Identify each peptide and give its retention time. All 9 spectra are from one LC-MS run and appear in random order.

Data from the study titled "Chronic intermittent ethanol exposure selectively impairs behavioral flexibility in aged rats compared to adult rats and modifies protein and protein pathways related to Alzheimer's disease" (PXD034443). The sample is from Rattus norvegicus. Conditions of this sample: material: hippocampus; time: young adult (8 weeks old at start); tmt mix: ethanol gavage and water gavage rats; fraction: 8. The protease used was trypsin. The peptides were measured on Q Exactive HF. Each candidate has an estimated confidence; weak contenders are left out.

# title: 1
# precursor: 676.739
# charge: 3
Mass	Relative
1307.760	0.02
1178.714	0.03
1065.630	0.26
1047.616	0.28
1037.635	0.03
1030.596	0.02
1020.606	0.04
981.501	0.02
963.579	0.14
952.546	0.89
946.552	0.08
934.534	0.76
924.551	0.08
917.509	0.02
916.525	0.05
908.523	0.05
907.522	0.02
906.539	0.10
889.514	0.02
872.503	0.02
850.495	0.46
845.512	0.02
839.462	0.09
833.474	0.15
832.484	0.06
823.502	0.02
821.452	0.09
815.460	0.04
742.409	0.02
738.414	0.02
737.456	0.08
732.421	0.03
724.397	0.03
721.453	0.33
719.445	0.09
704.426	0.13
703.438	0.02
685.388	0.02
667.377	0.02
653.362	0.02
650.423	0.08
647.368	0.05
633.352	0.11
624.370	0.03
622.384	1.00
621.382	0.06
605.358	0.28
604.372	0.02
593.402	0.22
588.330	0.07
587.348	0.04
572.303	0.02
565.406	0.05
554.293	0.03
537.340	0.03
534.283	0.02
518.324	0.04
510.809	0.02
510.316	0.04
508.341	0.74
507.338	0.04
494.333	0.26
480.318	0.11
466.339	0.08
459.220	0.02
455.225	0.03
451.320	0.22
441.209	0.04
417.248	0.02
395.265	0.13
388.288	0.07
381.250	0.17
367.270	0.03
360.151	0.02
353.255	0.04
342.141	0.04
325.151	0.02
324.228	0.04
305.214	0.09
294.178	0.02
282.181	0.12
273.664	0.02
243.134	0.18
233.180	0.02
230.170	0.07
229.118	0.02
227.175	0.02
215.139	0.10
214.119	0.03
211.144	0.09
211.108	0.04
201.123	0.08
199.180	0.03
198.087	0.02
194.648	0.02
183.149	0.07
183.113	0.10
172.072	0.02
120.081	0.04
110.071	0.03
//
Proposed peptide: LPLAVVGSNTIIEVNGK[+304.2071] (confident)
Fragment assignments: 451.320 -> y1 | 508.341 -> y2 | 622.384 -> y3 | 721.453 -> y4 | 850.495 -> y5 | 963.579 -> y6 | 211.144 -> b2 | 324.228 -> b3 | 395.265 -> b4 | 494.333 -> b5 | 593.402 -> b6 | 650.423 -> b7 | 737.456 -> b8 | 952.546 -> b10 | 1065.630 -> b11 | 1178.714 -> b12 | 1307.760 -> b13 | 604.372 -> y3-H2O | 605.358 -> y3-NH3 | 703.438 -> y4-H2O | 704.426 -> y4-NH3 | 832.484 -> y5-H2O | 946.552 -> y6-NH3 | 719.445 -> b8-H2O | 934.534 -> b10-H2O | 1047.616 -> b11-H2O | 183.149 -> a2 | 367.270 -> a4 | 466.339 -> a5 | 565.406 -> a6 | 924.551 -> a10 | 1037.635 -> a11 | 172.072 -> internal NG | 199.180 -> internal II-CO | 201.123 -> internal EV-CO | 211.108 -> internal EV-H2O | 214.119 -> internal VN | 215.139 -> internal TI | 227.175 -> internal II | 229.118 -> internal EV | 243.134 -> internal IE | 282.181 -> internal PLA | 360.151 -> internal GSNT | 381.250 -> internal PLAV | 480.318 -> internal PLAVV | 537.340 -> internal PLAVVG | 305.214 -> whole tag
Elution time: 93.1 minutes

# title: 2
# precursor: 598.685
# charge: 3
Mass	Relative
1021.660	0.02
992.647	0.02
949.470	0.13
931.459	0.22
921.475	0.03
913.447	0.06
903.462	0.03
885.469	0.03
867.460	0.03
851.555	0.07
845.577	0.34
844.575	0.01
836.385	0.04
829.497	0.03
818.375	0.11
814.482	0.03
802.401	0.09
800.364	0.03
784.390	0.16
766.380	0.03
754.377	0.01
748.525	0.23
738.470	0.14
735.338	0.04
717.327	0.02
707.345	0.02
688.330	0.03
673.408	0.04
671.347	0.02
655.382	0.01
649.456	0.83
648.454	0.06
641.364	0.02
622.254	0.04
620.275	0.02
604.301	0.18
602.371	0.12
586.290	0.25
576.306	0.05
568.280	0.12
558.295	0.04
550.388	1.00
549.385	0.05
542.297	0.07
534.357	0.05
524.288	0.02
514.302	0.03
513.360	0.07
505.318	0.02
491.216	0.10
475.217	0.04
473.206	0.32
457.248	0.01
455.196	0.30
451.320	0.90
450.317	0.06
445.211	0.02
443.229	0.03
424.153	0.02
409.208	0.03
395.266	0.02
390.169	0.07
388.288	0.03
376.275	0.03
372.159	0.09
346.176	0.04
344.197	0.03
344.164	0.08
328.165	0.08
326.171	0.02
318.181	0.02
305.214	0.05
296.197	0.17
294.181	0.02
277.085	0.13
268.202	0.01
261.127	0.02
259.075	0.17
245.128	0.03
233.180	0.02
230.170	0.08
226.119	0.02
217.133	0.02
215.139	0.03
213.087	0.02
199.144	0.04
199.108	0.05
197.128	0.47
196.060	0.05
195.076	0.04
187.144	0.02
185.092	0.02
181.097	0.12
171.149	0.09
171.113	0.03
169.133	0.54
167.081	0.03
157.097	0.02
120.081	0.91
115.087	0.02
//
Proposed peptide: EM[+15.9949]LTLPTFPVVVK[+304.2071] (confident)
Fragment assignments: 451.320 -> y1 | 550.388 -> y2 | 649.456 -> y3 | 748.525 -> y4 | 845.577 -> y5 | 992.647 -> y6 | 277.085 -> b2 | 390.169 -> b3 | 491.216 -> b4 | 604.301 -> b5 | 802.401 -> b7 | 949.470 -> b8 | 213.087 -> b2-CH4SO | 259.075 -> b2-H2O | 326.171 -> b3-CH4SO | 372.159 -> b3-H2O | 473.206 -> b4-H2O | 586.290 -> b5-H2O | 784.390 -> b7-H2O | 885.469 -> b8-CH4SO | 931.459 -> b8-H2O | 576.306 -> a5 | 921.475 -> a8 | 169.133 -> internal PV-CO | 171.113 -> internal PT-CO | 171.149 -> internal VV-CO | 181.097 -> internal PT-H2O | 187.144 -> internal LT-CO | 197.128 -> internal PV | 199.108 -> internal PT | 199.144 -> internal VV | 215.139 -> internal LT | 217.133 -> internal FP-CO | 245.128 -> internal FP | 261.127 -> internal M[+15.9949]L | 296.197 -> internal PVV | 328.165 -> internal PTF-H2O | 344.197 -> internal FPV | 346.176 -> internal PTF | 395.266 -> internal PVVV | 443.229 -> internal PTFP | 542.297 -> internal PTFPV | 641.364 -> internal PTFPVV | 120.081 -> immonium F | 305.214 -> whole tag
Elution time: 101.3 minutes

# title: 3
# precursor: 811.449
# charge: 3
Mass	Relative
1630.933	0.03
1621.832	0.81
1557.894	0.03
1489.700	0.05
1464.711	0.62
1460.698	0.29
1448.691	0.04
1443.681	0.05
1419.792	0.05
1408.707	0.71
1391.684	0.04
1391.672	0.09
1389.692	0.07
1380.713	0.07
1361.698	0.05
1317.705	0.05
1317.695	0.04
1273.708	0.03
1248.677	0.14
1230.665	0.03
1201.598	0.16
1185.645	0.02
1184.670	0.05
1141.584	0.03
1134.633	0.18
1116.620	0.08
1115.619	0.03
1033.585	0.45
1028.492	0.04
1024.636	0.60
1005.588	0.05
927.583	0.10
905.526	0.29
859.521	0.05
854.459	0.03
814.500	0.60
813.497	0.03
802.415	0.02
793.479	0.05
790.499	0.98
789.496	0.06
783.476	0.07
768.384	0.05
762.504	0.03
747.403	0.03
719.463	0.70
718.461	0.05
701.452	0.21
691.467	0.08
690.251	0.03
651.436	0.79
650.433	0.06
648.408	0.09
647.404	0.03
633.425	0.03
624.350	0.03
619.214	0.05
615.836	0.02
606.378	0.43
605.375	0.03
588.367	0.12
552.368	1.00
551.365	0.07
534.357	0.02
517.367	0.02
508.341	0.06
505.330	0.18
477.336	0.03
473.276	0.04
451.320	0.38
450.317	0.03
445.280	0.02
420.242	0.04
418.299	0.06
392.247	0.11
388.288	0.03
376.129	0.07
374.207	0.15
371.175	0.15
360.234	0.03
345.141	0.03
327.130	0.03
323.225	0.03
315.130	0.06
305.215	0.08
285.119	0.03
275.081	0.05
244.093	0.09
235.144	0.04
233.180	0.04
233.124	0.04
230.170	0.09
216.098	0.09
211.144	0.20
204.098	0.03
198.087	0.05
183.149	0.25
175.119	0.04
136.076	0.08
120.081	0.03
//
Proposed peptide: [+304.2071]-SITIAN[+0.9840]QTNC[+57.0215]PLYVTK[+304.2071] (confident)
Fragment assignments: 451.320 -> y1 | 552.368 -> y2 | 651.436 -> y3 | 814.500 -> y4 | 927.583 -> y5 | 1024.636 -> y6 | 1184.670 -> y7 | 392.247 -> b1 | 505.330 -> b2 | 606.378 -> b3 | 719.463 -> b4 | 790.499 -> b5 | 905.526 -> b6 | 1033.585 -> b7 | 1134.633 -> b8 | 1248.677 -> b9 | 1408.707 -> b10 | 534.357 -> y2-H2O | 633.425 -> y3-H2O | 588.367 -> b3-H2O | 701.452 -> b4-H2O | 1116.620 -> b8-H2O | 1230.665 -> b9-H2O | 1391.684 -> b10-NH3 | 477.336 -> a2 | 691.467 -> a4 | 762.504 -> a5 | 1005.588 -> a7 | 1380.713 -> a10 | 183.149 -> internal PL-CO | 198.087 -> internal TN-H2O | 211.144 -> internal PL | 216.098 -> internal TN | 244.093 -> internal N[+0.9840]Q | 275.081 -> internal NC[+57.0215] | 315.130 -> internal AN[+0.9840]Q | 327.130 -> internal N[+0.9840]QT-H2O | 345.141 -> internal N[+0.9840]QT | 371.175 -> internal C[+57.0215]PL | 374.207 -> internal PLY | 376.129 -> internal TNC[+57.0215] | 473.276 -> internal PLYV | 136.076 -> immonium Y | 305.215 -> whole tag
Elution time: 87.4 minutes

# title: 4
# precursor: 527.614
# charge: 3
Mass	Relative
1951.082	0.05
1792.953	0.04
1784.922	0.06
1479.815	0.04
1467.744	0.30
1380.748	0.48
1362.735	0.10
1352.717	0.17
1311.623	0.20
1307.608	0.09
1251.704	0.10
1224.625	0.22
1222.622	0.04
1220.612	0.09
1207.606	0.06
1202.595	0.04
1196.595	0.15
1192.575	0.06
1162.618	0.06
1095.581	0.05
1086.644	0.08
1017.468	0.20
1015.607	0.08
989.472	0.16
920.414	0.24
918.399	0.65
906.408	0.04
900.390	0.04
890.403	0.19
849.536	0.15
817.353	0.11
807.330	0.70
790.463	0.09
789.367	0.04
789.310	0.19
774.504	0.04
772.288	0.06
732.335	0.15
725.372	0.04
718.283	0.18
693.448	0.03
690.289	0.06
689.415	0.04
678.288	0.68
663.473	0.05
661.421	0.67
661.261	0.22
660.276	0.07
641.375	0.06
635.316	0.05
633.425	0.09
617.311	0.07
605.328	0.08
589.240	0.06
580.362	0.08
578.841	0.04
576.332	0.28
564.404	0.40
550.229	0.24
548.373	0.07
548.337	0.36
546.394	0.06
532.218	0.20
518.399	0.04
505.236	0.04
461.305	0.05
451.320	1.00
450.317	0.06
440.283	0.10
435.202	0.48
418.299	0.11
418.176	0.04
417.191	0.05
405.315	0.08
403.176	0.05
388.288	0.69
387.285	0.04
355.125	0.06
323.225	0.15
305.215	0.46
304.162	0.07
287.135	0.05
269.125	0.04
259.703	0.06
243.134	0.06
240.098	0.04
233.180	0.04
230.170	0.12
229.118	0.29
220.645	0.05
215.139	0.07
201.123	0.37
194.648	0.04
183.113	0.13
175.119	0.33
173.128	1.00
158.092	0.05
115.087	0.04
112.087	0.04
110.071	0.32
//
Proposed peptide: IDK[+304.2071]LEQDMER (confident)
Fragment assignments: 175.119 -> y1 | 304.162 -> y2 | 435.202 -> y3 | 550.229 -> y4 | 678.288 -> y5 | 807.330 -> y6 | 920.414 -> y7 | 1352.717 -> y8 | 1467.744 -> y9 | 229.118 -> b2 | 661.421 -> b3 | 774.504 -> b4 | 158.092 -> y1-NH3 | 287.135 -> y2-NH3 | 417.191 -> y3-H2O | 418.176 -> y3-NH3 | 532.218 -> y4-H2O | 660.276 -> y5-H2O | 661.261 -> y5-NH3 | 725.372 -> y9-H2O++ | 201.123 -> a2 | 633.425 -> a3 | 790.463 -> internal DK[+304.2071]LE | 112.087 -> immonium R-NH3 | 305.215 -> whole tag
Elution time: 42.9 minutes

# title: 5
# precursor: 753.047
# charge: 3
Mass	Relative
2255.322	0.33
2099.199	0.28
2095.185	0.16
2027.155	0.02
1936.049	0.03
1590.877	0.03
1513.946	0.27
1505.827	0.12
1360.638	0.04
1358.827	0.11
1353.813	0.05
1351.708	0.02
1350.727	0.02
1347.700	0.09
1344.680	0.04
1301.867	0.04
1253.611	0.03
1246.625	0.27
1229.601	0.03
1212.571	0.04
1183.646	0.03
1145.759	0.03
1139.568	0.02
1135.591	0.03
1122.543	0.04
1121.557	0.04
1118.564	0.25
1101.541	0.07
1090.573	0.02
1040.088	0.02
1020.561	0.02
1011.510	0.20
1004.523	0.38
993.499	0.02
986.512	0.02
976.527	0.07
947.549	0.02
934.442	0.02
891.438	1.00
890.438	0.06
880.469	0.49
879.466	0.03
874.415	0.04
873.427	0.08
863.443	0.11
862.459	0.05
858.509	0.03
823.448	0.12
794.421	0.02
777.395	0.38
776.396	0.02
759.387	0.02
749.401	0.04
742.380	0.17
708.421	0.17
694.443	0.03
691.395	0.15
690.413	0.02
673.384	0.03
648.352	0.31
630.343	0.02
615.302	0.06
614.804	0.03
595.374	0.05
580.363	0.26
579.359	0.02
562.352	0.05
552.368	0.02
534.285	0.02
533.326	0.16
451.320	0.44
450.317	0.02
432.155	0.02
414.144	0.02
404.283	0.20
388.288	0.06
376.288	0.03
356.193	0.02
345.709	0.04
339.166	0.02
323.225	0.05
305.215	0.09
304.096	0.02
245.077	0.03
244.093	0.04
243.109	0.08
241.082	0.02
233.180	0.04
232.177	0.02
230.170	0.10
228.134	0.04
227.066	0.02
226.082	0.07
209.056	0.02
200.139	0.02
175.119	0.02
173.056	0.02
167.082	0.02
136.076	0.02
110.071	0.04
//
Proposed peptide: [+304.2071]-VEN[+0.9840]ENLNQMGDQEK[+304.2071] (confident)
Fragment assignments: 451.320 -> y1 | 580.363 -> y2 | 708.421 -> y3 | 823.448 -> y4 | 880.469 -> y5 | 1011.510 -> y6 | 1139.568 -> y7 | 1253.611 -> y8 | 404.283 -> b1 | 533.326 -> b2 | 648.352 -> b3 | 777.395 -> b4 | 891.438 -> b5 | 1004.523 -> b6 | 1118.564 -> b7 | 1246.625 -> b8 | 562.352 -> y2-H2O | 690.413 -> y3-H2O | 691.395 -> y3-NH3 | 345.709 -> y3-H2O++ | 862.459 -> y5-H2O | 863.443 -> y5-NH3 | 993.499 -> y6-H2O | 1121.557 -> y7-H2O | 1122.543 -> y7-NH3 | 630.343 -> b3-H2O | 759.387 -> b4-H2O | 873.427 -> b5-H2O | 874.415 -> b5-NH3 | 986.512 -> b6-H2O | 1101.541 -> b7-NH3 | 1229.601 -> b8-NH3 | 1360.638 -> b9-NH3 | 376.288 -> a1 | 749.401 -> a4 | 976.527 -> a6 | 1090.573 -> a7 | 173.056 -> internal GD | 200.139 -> internal NL-CO | 226.082 -> internal EN-H2O | 227.066 -> internal EN[+0.9840]-H2O | 228.134 -> internal NL | 243.109 -> internal NQ | 244.093 -> internal EN | 245.077 -> internal EN[+0.9840] | 304.096 -> internal MGD | 356.193 -> internal LNQ | 432.155 -> internal QMGD | 305.215 -> whole tag
Elution time: 62.3 minutes

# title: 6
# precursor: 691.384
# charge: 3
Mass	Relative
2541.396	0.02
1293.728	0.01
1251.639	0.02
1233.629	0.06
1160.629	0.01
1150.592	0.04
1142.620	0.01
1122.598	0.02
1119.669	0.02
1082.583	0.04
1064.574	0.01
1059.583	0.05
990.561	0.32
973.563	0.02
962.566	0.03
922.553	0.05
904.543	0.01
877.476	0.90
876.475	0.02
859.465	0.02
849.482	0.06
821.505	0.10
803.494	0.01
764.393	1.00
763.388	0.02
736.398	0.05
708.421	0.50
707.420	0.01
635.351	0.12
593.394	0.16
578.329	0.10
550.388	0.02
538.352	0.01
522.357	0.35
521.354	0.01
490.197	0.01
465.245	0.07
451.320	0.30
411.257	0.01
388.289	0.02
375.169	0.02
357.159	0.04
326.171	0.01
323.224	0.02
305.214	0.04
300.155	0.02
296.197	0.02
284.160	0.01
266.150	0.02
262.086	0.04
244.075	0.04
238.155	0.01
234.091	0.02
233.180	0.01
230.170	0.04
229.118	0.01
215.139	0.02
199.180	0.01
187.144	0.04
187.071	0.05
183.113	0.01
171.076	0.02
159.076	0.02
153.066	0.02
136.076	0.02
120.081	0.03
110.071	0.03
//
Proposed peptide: [+304.2071]-C[+57.0215]LGELIC[+57.0215]TLN[+0.9840]AAK[+304.2071] (confident)
Fragment assignments: 451.320 -> y1 | 522.357 -> y2 | 593.394 -> y3 | 708.421 -> y4 | 821.505 -> y5 | 411.257 -> y5++ | 922.553 -> y6 | 1082.583 -> y7 | 465.245 -> b1 | 578.329 -> b2 | 635.351 -> b3 | 764.393 -> b4 | 877.476 -> b5 | 990.561 -> b6 | 1150.592 -> b7 | 1251.639 -> b8 | 904.543 -> y6-H2O | 1064.574 -> y7-H2O | 859.465 -> b5-H2O | 1233.629 -> b8-H2O | 736.398 -> a4 | 849.482 -> a5 | 962.566 -> a6 | 1122.598 -> a7 | 159.076 -> internal GE-CO | 187.071 -> internal GE | 187.144 -> internal TL-CO | 215.139 -> internal TL | 229.118 -> internal LN[+0.9840] | 234.091 -> internal C[+57.0215]T-CO | 244.075 -> internal C[+57.0215]T-H2O | 262.086 -> internal C[+57.0215]T | 300.155 -> internal LGE | 357.159 -> internal IC[+57.0215]T-H2O | 375.169 -> internal IC[+57.0215]T | 490.197 -> internal C[+57.0215]TLN[+0.9840] | 305.214 -> whole tag
Elution time: 97.3 minutes

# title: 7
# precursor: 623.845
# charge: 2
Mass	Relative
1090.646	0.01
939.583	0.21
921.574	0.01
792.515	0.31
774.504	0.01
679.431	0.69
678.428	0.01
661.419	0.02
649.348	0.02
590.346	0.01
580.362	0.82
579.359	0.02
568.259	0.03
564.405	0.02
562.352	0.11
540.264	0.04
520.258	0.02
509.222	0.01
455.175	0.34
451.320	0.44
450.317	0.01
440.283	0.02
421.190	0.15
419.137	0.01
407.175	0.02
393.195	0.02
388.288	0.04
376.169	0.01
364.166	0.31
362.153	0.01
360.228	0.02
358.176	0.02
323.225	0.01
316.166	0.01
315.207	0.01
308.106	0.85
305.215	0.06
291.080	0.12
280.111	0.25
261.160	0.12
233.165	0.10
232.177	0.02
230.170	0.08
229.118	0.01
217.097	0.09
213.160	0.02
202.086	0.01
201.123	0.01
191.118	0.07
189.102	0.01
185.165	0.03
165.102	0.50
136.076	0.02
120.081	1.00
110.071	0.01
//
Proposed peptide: FC[+57.0215]FLVEK[+304.2071] (confident)
Fragment assignments: 451.320 -> y1 | 580.362 -> y2 | 679.431 -> y3 | 792.515 -> y4 | 939.583 -> y5 | 308.106 -> b2 | 455.175 -> b3 | 568.259 -> b4 | 562.352 -> y2-H2O | 661.419 -> y3-H2O | 774.504 -> y4-H2O | 921.574 -> y5-H2O | 280.111 -> a2 | 540.264 -> a4 | 185.165 -> internal LV-CO | 201.123 -> internal VE-CO | 213.160 -> internal LV | 229.118 -> internal VE | 233.165 -> internal FL-CO | 261.160 -> internal FL | 360.228 -> internal FLV | 421.190 -> internal C[+57.0215]FL | 520.258 -> internal C[+57.0215]FLV | 120.081 -> immonium F | 305.215 -> whole tag
Elution time: 81.4 minutes

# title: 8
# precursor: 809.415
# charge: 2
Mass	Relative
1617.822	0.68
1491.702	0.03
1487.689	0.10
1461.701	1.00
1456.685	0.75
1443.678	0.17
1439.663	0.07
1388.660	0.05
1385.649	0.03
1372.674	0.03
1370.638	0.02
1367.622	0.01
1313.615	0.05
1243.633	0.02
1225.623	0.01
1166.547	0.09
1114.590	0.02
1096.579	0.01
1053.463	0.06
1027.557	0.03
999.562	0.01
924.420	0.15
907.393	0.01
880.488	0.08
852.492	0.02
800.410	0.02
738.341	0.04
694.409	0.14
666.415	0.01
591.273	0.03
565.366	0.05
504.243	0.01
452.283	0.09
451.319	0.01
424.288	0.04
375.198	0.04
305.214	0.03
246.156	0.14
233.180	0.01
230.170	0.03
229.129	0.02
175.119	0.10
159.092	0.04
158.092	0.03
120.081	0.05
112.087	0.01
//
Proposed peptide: [+304.2071]-FLEWFSEEAR (confident)
Fragment assignments: 175.119 -> y1 | 246.156 -> y2 | 375.198 -> y3 | 504.243 -> y4 | 591.273 -> y5 | 738.341 -> y6 | 924.420 -> y7 | 1053.463 -> y8 | 1166.547 -> y9 | 452.283 -> b1 | 565.366 -> b2 | 694.409 -> b3 | 880.488 -> b4 | 1027.557 -> b5 | 1114.590 -> b6 | 1243.633 -> b7 | 1372.674 -> b8 | 158.092 -> y1-NH3 | 229.129 -> y2-NH3 | 907.393 -> y7-NH3 | 1096.579 -> b6-H2O | 1225.623 -> b7-H2O | 424.288 -> a1 | 666.415 -> a3 | 852.492 -> a4 | 999.562 -> a5 | 800.410 -> parent-H2O++ | 1617.822 -> parent | 112.087 -> immonium R-NH3 | 120.081 -> immonium F | 159.092 -> immonium W | 305.214 -> whole tag
Elution time: 103.0 minutes

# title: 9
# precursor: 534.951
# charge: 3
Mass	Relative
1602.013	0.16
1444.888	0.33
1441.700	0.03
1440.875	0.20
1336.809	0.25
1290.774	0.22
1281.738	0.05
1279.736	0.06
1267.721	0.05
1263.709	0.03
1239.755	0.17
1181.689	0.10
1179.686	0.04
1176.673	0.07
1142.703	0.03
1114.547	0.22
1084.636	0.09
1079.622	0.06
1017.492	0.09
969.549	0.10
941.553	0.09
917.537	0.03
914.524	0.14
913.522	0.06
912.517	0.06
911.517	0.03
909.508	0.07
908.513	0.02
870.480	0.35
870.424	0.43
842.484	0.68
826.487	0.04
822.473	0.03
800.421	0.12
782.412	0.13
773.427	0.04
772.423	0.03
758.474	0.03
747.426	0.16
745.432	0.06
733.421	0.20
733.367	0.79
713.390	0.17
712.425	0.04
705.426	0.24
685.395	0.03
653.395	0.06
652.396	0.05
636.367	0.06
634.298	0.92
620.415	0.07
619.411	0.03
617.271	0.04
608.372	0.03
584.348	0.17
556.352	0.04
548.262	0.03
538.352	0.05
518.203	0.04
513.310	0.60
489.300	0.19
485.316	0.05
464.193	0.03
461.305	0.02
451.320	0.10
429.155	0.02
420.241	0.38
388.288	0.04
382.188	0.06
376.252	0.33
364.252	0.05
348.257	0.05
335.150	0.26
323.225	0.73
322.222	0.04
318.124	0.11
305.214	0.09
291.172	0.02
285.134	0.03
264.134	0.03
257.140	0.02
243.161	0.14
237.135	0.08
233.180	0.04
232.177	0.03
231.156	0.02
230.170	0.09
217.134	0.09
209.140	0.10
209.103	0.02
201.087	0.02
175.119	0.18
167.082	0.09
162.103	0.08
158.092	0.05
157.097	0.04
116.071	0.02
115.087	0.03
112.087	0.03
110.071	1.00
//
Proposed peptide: [+304.2071]-PSPFHVVAEC[+57.0215]R (confident)
Fragment assignments: 175.119 -> y1 | 335.150 -> y2 | 464.193 -> y3 | 634.298 -> y5 | 733.367 -> y6 | 870.424 -> y7 | 1017.492 -> y8 | 1114.547 -> y9 | 489.300 -> b2 | 733.421 -> b4 | 870.480 -> b5 | 969.549 -> b6 | 158.092 -> y1-NH3 | 318.124 -> y2-NH3 | 518.203 -> y4-NH3 | 617.271 -> y5-NH3 | 461.305 -> a2 | 705.426 -> a4 | 842.484 -> a5 | 941.553 -> a6 | 382.188 -> internal PFH | 110.071 -> immonium H | 112.087 -> immonium R-NH3 | 305.214 -> whole tag
Elution time: 33.9 minutes